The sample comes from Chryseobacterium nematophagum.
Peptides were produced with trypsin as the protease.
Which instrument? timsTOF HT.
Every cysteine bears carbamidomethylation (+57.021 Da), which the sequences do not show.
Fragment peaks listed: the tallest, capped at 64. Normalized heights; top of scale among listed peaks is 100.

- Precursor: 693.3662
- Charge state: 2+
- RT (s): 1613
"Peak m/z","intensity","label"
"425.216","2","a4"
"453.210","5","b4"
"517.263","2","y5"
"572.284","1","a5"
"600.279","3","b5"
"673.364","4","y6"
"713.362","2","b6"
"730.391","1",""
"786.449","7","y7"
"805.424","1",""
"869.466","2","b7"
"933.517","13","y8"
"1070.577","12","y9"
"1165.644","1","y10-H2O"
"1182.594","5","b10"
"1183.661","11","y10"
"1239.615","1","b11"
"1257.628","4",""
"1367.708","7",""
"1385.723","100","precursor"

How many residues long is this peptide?
It contains 12 residues.

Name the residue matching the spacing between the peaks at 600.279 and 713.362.
It works out to 113.083, which fits leucine or isoleucine (L/I) (residue mass 113.084).

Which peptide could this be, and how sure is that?
SDLHFIRPTDGK
Conf.: 99%